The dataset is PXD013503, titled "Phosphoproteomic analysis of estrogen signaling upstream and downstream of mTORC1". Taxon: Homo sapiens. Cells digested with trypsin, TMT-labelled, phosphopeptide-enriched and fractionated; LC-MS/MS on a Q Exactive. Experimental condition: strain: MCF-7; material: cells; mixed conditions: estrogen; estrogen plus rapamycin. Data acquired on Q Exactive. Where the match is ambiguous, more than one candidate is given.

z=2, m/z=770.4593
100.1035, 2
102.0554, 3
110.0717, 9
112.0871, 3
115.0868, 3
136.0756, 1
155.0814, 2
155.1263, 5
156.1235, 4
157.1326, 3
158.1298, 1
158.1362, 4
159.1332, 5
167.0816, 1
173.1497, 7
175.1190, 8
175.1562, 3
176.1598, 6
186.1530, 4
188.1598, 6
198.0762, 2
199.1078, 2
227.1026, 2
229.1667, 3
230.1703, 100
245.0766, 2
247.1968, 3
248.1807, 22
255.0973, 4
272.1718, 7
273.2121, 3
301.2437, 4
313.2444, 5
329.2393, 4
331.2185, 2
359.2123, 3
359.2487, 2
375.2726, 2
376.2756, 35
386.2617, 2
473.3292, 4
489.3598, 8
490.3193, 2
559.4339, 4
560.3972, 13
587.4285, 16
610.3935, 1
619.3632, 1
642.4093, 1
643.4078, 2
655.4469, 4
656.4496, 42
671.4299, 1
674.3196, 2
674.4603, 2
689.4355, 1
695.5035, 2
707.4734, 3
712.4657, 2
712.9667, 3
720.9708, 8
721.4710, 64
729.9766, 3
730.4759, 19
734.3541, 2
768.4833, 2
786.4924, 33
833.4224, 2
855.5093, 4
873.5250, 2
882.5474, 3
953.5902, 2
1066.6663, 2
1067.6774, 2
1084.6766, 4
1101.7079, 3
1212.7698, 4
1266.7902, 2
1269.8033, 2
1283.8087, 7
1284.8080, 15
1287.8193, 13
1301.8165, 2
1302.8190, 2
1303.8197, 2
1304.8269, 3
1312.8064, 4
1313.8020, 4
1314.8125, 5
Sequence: [+229.1629]-K[+229.1629]S[+79.9663]PEALK[+229.1629]
Probability: 99%
Modifications: a TMT 6/10/11-plex tag on the N-terminus, a TMT 6/10/11-plex tag on K1, phosphorylation on S2 and a TMT 6/10/11-plex tag on K7
Calculated mass: 1538.9042 Da
Precursor mass error: -0.1 ppm
Bond coverage: 6 of 6
Protein match: Histone acetyltransferase KAT6A (KAT6A, Q92794)
Position in protein: 953-959
Protein's organism: Homo sapiens
Measured neutral mass: 1538.904 Da
Annotation:
imm(E) 102.0554
tag ion 230.1703
y_1-NH3 359.2487
y_1 376.2756
y_2 489.3598
a_1 559.4339
y_3 560.3972
b_1 587.4285
b_2-H3PO4 656.4496
y_4-H2O 671.4299
y_4 689.4355
parent-H3PO4++ 721.4710
y_5-H2O 768.4833
y_5 786.4924
y_6-H3PO4 855.5093
b_4-H3PO4 882.5474
b_5-H3PO4 953.5902
b_6-H3PO4 1066.6663
b_6-H3PO4 13C 1067.6774